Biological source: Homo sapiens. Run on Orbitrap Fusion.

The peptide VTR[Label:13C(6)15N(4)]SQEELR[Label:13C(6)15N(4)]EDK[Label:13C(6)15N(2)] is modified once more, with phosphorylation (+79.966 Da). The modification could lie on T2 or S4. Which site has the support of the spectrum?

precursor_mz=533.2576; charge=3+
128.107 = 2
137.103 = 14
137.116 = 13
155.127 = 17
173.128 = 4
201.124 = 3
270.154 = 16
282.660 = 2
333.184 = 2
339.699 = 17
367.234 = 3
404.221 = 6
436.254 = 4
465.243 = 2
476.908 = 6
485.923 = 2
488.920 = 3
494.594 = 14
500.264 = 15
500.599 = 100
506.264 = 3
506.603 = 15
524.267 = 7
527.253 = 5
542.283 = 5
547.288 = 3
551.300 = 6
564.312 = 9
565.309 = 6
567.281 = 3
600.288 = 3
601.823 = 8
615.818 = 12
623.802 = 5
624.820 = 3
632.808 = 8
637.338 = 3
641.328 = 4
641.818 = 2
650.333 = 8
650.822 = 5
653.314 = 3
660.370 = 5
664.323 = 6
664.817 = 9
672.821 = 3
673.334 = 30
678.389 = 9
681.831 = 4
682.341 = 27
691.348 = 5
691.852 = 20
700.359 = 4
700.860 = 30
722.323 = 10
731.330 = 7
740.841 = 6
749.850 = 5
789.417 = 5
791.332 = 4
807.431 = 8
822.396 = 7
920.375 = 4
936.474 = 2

S4 accounts for b_2 at 201.124 and b_3 at 367.234, which T2 cannot do. The modification lies on S4, hence VTR[Label:13C(6)15N(4)]S[Phospho]QEELR[Label:13C(6)15N(4)]EDK[Label:13C(6)15N(2)].

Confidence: very high, 99%
Fragment ions: 137.116: y_1-H2O, 155.127: y_1, 173.128: a_2, 201.124: b_2, 270.154: y_2, 282.660: b_5-H3PO4++, 339.699: y_5++, 367.234: b_3, 404.221: y_6++, 436.254: b_4-H3PO4, 500.599: prec-H3PO4+++, 524.267: internal LR[Label:13C(6)15N(4)]ED, 527.253: prec-H2O+++, 547.288: y_4-H2O, 551.300: b_9-H3PO4++, 564.312: b_5-H3PO4, 565.309: y_4, 567.281: y_9-H3PO4++, 600.288: b_9++, 615.818: b_10-H3PO4++, 650.333: y_10-H3PO4++, 673.334: b_11-H3PO4++, 678.389: y_5, 700.860: y_11-H3PO4++, 722.323: b_11++, 740.841: y_11-H2O++, 749.850: y_11++, 789.417: y_6-H2O, 791.332: b_6, 807.431: y_6, 822.396: b_7-H3PO4, 920.375: b_7, 936.474: y_7